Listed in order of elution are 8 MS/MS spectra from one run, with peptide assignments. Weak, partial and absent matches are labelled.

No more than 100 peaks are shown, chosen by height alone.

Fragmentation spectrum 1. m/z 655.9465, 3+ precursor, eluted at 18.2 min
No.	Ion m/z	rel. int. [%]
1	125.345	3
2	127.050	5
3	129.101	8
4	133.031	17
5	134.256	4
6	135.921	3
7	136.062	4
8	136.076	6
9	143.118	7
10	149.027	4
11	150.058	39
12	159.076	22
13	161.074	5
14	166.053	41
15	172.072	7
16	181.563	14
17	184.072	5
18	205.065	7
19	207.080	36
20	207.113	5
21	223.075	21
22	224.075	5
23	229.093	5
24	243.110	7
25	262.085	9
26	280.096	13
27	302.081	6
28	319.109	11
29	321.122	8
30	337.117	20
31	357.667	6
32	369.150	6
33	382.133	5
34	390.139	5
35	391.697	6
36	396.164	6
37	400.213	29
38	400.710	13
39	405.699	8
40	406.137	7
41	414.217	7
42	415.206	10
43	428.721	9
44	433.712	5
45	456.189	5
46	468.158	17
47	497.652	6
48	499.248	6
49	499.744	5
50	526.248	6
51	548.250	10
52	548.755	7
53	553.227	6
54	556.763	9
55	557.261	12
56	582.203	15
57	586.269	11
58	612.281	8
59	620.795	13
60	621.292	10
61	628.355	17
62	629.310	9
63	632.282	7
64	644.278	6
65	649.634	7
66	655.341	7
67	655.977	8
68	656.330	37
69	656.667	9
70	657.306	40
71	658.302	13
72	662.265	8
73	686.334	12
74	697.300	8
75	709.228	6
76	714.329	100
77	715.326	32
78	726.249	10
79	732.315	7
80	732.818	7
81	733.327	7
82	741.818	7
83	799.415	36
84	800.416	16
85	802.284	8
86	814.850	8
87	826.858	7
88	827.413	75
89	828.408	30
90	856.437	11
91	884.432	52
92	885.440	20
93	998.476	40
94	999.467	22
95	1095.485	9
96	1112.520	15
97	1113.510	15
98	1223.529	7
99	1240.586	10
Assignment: GNSRGGGAGLGNNQGSNMGGGM(ox) 99%
Theoretical neutral mass: 1964.8177 Da
Neutral mass: 1964.818 Da
Stretches of unproven order: G1-N2, S3-R4, A8-G9, G15-S16
Matched peaks:
* 714.329 = b9
* 827.413 = b10
* 884.432 = b11
* 166.053 = y1
* 998.476 = b12
* 799.415 = a10
* 715.326 = b9 isotope
* 159.076 = y2-CH4SO
* 223.075 = y2
* 337.117 = y4
* 885.440 = b11 isotope
* 468.158 = y5
* 800.416 = a10 isotope
* 582.203 = y6
* 1112.520 = b13
* 280.096 = y3
* 620.795 = b14^2
* 686.334 = a9
* 319.109 = y4-H2O
* 856.437 = a11
* 586.269 = b7
* 548.250 = b13-NH3^2
* 415.206 = b4
* 1240.586 = b14
* 621.292 = b14^2 isotope
* 726.249 = y8
* 262.085 = y3-H2O
* 556.763 = b13^2
* 1095.485 = b13-NH3
* 612.281 = b14-NH3^2
* 405.699 = b10-NH3^2
* 697.300 = b9-NH3
* 243.110 = internal NQ
* 205.065 = y2-H2O
* 172.072 = b2
* 548.755 = b13-NH3^2 isotope
* 357.667 = b9^2
* 709.228 = y8-NH3
* 229.093 = internal NN
* 433.712 = b11-H2O^2

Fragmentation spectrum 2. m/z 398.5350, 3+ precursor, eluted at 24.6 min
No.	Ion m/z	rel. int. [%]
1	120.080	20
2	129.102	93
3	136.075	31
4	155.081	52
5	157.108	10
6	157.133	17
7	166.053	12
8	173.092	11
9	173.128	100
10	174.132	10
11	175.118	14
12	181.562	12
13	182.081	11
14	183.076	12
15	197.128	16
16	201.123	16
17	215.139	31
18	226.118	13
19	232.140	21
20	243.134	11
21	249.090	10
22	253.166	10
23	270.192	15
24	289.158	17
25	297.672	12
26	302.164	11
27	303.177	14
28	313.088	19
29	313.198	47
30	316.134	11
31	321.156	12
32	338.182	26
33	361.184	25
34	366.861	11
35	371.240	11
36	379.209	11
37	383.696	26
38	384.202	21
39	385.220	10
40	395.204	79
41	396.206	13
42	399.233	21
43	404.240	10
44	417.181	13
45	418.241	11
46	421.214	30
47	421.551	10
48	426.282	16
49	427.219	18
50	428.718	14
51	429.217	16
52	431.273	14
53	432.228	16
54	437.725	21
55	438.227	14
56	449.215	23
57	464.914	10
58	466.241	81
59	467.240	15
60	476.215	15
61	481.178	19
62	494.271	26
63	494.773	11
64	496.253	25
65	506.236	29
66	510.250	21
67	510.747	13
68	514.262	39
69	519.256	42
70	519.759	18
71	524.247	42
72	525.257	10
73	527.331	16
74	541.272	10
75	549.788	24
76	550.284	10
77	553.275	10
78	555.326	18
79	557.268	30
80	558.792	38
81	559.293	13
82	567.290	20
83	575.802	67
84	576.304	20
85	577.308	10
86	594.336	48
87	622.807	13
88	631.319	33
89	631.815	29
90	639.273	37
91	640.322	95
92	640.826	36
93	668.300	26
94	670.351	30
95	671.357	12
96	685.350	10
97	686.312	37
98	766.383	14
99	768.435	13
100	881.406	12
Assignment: GVRLEDEGRY 99%
Theoretical neutral mass: 1192.5836 Da
Neutral mass: 1192.583 Da
Stretches of unproven order: G1-V2
Matched peaks:
* 129.102 = a2
* 395.204 = y3
* 313.198 = b3
* 519.256 = y8^2
* 524.247 = y4
* 514.262 = internal RLED
* 639.273 = y5
* 136.075 = imm. Y
* 670.351 = b6
* 506.236 = y4-H2O
* 338.182 = y2
* 399.233 = internal RLE
* 510.250 = y8-H2O^2
* 519.759 = y8^2 isotope
* 555.326 = b5
* 426.282 = b4
* 527.331 = a5
* 396.206 = y3 isotope
* 510.747 = y8-H2O^2 isotope
* 881.406 = y7
* 321.156 = y2-NH3
* 671.357 = b6 isotope
* 182.081 = y1

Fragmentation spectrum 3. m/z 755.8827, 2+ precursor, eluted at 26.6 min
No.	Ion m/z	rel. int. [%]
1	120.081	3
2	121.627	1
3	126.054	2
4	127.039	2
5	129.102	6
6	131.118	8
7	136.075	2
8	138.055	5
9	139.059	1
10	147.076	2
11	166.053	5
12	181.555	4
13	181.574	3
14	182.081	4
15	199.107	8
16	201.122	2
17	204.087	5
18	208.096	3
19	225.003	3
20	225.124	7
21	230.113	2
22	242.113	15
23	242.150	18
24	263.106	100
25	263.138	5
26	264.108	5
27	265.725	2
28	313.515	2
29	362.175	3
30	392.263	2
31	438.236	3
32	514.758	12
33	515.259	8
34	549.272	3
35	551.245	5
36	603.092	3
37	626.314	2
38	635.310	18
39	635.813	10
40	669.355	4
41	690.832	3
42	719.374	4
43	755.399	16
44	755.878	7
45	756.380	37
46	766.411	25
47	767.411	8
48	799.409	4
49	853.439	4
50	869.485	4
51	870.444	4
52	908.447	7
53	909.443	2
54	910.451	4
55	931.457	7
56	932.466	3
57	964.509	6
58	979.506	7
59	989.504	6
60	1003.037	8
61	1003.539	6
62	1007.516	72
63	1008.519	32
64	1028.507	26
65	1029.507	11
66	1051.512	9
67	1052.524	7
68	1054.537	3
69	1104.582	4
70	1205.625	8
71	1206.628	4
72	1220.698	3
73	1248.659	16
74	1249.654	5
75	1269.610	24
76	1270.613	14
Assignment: LQPGSPPDKTQVPM(ox) 90% / LQPGSPPDKTQVP(ox)M 5%
Positional isomers that this scan does not fully resolve.
Theoretical neutral mass: 1509.7497 Da
Neutral mass: 1509.751 Da
Stretches of unproven order: L1-Q2, P3-S5, P7-D8, K9-Q11
Matched peaks for the leading candidate:
* 263.106 = y2
* 1028.507 = y9
* 1269.610 = y12
* 242.150 = b2
* 635.310 = y12^2
* 1248.659 = b12
* 242.113 = internal PGS
* 1270.613 = y12 isotope
* 514.758 = y9^2
* 1029.507 = y9 isotope
* 635.813 = y12^2 isotope
* 515.259 = y9^2 isotope
* 199.107 = y2-CH4SO
* 755.878 = p^2
* 931.457 = y8
* 225.124 = b2-NH3
* 964.509 = y9-CH4SO
* 1249.654 = b12 isotope
* 166.053 = y1
* 551.245 = internal PGSPPD
* 264.108 = y2 isotope
* 669.355 = internal PDKTQV
* 719.374 = y6
* 438.236 = internal PPDK
* 932.466 = y8 isotope
* 549.272 = y10-H2O^2
* 362.175 = y3
* 690.832 = y13-NH3^2
* 230.113 = internal TQ

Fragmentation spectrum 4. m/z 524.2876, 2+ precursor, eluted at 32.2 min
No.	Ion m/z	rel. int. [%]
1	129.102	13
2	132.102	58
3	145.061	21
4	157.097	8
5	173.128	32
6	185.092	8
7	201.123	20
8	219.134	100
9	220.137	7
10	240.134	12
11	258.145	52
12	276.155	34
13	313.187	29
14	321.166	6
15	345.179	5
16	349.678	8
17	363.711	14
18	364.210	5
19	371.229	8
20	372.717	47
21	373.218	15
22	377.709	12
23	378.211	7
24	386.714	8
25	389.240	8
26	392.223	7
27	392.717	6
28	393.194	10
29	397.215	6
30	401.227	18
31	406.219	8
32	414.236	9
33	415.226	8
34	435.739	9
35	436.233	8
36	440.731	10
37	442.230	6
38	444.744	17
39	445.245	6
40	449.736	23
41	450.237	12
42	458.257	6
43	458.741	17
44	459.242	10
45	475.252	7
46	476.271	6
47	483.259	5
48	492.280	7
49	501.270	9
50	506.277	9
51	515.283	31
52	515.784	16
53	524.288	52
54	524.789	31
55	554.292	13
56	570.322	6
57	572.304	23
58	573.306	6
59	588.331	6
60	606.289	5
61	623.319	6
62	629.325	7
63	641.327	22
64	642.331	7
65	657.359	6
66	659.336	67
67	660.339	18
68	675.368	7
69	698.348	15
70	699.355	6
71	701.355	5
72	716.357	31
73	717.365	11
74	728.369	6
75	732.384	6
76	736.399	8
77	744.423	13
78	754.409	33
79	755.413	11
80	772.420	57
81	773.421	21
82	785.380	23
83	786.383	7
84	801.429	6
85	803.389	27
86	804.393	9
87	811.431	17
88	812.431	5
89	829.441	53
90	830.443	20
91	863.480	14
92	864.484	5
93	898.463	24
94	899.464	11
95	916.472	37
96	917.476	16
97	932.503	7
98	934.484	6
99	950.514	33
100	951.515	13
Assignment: PSKTSASIGSL 99%
Theoretical neutral mass: 1046.5608 Da
Neutral mass: 1046.561 Da
Stretches of unproven order: none
Matched peaks:
* 219.134 = y2
* 659.336 = b7
* 132.102 = y1
* 772.420 = b8
* 829.441 = b9
* 524.288 = p^2
* 258.145 = y3-H2O
* 916.472 = b10
* 276.155 = y3
* 754.409 = b8-H2O
* 950.514 = y10
* 515.283 = p-H2O^2
* 524.789 = p^2 isotope
* 313.187 = b3
* 898.463 = b10-H2O
* 572.304 = b6
* 449.736 = b10-H2O^2
* 641.327 = b7-H2O
* 145.061 = internal GS
* 773.421 = b8 isotope
* 830.443 = b9 isotope
* 201.123 = y2-H2O
* 660.339 = b7 isotope
* 458.741 = b10^2
* 811.431 = b9-H2O
* 917.476 = b10 isotope
* 515.784 = p-H2O^2 isotope
* 863.480 = y9
* 951.515 = y10 isotope
* 744.423 = a8
* 554.292 = b6-H2O
* 450.237 = b10-H2O^2 isotope
* 377.709 = b8-H2O^2
* 755.413 = b8-H2O isotope
* 899.464 = b10-H2O isotope
* 459.242 = b10^2 isotope
* 414.236 = b4
* 501.270 = b5
* 389.240 = y4
* 415.226 = b9^2
* 406.219 = b9-H2O^2
* 185.092 = b2
* 386.714 = b8^2
* 157.097 = a2
* 371.229 = y4-H2O
* 932.503 = y10-H2O
* 378.211 = b8-H2O^2 isotope
* 220.137 = y2 isotope
* 642.331 = b7-H2O isotope
* 476.271 = y5
* 458.257 = y5-H2O
* 321.166 = b7-H2O^2
* 573.306 = b6 isotope
* 812.431 = b9-H2O isotope
* 483.259 = b5-H2O
* 864.484 = y9 isotope
* 345.179 = internal SIGS

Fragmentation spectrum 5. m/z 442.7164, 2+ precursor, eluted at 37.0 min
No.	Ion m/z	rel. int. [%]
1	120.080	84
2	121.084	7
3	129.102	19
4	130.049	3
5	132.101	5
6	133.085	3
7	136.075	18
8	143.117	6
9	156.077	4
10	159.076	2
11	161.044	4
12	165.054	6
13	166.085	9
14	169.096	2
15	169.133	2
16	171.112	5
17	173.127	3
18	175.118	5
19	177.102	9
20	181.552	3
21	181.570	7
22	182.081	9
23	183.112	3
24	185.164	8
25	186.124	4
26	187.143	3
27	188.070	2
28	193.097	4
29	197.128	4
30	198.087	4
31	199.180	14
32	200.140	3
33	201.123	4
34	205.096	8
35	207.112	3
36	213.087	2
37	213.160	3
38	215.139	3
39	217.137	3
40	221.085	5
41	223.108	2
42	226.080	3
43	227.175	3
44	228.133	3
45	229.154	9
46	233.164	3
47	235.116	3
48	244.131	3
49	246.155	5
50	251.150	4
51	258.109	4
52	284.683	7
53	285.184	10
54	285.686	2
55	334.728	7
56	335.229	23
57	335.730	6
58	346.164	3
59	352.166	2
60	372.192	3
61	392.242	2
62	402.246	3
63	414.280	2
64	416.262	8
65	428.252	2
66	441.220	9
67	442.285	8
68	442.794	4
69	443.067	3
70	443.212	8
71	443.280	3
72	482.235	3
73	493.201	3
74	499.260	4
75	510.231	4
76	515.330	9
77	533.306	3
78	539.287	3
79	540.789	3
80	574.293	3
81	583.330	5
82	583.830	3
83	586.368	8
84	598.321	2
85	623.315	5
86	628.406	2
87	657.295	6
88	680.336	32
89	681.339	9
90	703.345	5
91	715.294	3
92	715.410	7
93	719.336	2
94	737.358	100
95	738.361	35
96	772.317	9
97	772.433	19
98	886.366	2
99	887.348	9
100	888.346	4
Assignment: FGGLRDGY 99%
Theoretical neutral mass: 883.4188 Da
Neutral mass: 883.418 Da
Stretches of unproven order: R5-G7
Matched peaks:
* 737.358 = y7
* 120.080 = imm. F
* 738.361 = y7 isotope
* 680.336 = y6
* 136.075 = imm. Y
* 182.081 = y1
* 177.102 = a2
* 681.339 = y6 isotope
* 205.096 = b2
* 121.084 = imm. F isotope
* 143.117 = internal GL-CO
* 171.112 = internal GL
* 623.315 = y5
* 703.345 = b7
* 510.231 = y4
* 228.133 = internal GGL
* 493.201 = y4-NH3

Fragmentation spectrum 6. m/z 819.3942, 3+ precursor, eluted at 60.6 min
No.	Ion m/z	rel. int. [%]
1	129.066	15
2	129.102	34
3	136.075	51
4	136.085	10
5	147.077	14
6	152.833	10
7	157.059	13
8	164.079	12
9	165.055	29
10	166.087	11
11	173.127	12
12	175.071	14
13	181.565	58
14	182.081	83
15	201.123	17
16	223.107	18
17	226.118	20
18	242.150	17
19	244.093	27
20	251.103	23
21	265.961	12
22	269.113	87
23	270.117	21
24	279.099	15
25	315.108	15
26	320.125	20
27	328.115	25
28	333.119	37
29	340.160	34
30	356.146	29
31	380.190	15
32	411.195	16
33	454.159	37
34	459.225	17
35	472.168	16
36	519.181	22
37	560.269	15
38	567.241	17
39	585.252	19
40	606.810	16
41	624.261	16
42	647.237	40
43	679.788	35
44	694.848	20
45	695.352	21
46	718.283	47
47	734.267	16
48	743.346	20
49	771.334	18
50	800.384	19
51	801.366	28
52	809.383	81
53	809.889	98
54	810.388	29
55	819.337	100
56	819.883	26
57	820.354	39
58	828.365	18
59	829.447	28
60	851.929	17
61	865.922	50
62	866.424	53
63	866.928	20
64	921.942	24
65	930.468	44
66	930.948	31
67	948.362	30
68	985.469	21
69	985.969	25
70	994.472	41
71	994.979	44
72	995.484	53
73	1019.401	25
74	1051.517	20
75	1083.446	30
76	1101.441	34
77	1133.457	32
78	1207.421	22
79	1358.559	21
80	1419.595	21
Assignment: NEKSKELTTEIDN(deam)NIEQISSY 50% / NEKSKELTTEIDNN(deam)IEQISSY 45%
Positional isomers that this scan does not fully resolve.
Neutral mass: 2455.161 Da
Matched peaks for the leading candidate:
* 809.889 = b14^2 isotope
* 269.113 = y2
* 182.081 = y1
* 809.383 = b14^2
* 866.424 = b15^2 isotope
* 995.484 = b17^2 2nd isotope
* 136.075 = imm. Y
* 865.922 = b15^2
* 994.979 = b17^2 isotope
* 994.472 = b17^2
* 356.146 = y3
* 810.388 = b14^2 2nd isotope
* 829.447 = b7
* 244.093 = b2
* 985.969 = b17-H2O^2 isotope
* 921.942 = b16-NH3^2
* 251.103 = y2-H2O
* 985.469 = b17-H2O^2
* 270.117 = y2 isotope
* 695.352 = b12^2 isotope
* 866.928 = b15^2 2nd isotope
* 694.848 = b12^2
* 800.384 = b14-H2O^2
* 459.225 = b4

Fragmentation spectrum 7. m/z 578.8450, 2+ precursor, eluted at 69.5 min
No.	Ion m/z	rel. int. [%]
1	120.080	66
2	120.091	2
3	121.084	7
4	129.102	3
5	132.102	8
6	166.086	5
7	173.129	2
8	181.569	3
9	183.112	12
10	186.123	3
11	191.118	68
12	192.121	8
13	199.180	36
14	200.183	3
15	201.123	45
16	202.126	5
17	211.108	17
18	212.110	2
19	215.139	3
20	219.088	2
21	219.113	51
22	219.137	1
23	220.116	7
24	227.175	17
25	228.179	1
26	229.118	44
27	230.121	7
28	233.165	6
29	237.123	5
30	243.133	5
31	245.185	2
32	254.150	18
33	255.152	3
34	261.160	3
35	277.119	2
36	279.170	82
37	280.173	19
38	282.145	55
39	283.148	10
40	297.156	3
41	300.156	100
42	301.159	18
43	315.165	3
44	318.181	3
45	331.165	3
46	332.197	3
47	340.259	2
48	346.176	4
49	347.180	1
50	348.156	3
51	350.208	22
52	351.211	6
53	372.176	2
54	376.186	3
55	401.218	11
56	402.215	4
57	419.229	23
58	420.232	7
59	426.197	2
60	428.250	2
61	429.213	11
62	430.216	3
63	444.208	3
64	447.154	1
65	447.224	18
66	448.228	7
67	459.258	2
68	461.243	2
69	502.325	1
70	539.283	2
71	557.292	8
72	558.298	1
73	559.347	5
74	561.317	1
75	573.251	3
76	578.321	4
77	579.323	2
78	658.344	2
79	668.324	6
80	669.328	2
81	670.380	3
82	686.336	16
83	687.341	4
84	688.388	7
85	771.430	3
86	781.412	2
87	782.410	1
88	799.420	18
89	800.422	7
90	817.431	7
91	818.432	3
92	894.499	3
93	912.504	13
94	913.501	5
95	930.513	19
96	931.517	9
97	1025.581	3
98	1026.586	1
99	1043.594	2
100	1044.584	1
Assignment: IILEEGKEIL 99%
Theoretical neutral mass: 1155.6751 Da
Neutral mass: 1155.675 Da
Stretches of unproven order: K7-E8
Matched peaks:
* 199.180 = a2
* 930.513 = y8
* 799.420 = y7-H2O
* 227.175 = b2
* 912.504 = b8
* 931.517 = y8 isotope
* 132.102 = y1
* 800.422 = y7-H2O isotope
* 817.431 = y7
* 688.388 = y6
* 913.501 = b8 isotope
* 559.347 = y5
* 1025.581 = b9
* 200.183 = a2 isotope
* 670.380 = y6-H2O
* 894.499 = b8-H2O
* 818.432 = y7 isotope
* 1043.594 = y9
* 340.259 = b3
* 245.185 = y2
* 502.325 = y4
* 228.179 = b2 isotope
* 1026.586 = b9 isotope

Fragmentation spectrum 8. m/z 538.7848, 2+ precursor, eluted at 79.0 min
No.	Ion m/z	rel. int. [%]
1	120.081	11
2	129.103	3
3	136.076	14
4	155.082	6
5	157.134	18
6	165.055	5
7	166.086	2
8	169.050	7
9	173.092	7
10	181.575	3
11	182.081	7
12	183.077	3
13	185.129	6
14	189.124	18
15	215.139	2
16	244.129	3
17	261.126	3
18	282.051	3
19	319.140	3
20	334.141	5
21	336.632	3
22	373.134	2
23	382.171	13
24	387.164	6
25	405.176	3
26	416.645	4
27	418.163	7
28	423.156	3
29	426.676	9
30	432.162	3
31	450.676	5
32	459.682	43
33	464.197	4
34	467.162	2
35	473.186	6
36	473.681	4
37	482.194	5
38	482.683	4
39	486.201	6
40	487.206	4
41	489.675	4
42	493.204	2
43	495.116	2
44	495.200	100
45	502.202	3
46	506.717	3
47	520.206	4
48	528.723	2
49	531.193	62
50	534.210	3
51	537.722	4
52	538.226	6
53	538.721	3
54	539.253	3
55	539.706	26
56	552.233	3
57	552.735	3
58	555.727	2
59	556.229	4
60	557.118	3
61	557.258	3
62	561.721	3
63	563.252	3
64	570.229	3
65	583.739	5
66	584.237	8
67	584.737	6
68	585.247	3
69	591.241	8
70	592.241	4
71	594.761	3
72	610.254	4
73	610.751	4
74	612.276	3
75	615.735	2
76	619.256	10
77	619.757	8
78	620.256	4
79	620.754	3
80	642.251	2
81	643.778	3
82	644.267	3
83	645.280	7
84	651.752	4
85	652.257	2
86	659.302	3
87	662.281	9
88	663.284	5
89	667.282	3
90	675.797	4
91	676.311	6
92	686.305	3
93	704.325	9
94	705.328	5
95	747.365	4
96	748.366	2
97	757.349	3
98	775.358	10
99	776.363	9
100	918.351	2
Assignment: AIAGEDFAIVA 70%
Neutral mass: 1075.555 Da
Matched peaks:
* 189.124 = y2
* 157.134 = a2
* 120.081 = imm. F
* 775.358 = b8
* 776.363 = b8 isotope
* 704.325 = b7
* 185.129 = b2
* 705.328 = b7 isotope
* 747.365 = a8
* 557.258 = b6
* 757.349 = b8-H2O
* 748.366 = a8 isotope

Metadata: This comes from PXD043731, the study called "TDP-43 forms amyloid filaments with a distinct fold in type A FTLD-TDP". The sample comes from Homo sapiens. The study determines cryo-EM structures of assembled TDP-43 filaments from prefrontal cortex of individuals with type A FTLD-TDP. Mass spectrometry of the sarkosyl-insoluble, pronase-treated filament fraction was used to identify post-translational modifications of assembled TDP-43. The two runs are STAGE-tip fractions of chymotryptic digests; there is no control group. Sarkosyl-insoluble, pronase-treated TDP-43 filaments dissolved in HFIP, reduced, alkylated, chymotrypsin-digested, STAGE-tip fractionated; nanoLC C18 (HSS T3) on Orbitrap Eclipse, DDA HCD MS2. For digestion, chymotrypsin was used. Peptides were fragmented with HCD and the spectra were recorded on Orbitrap Eclipse.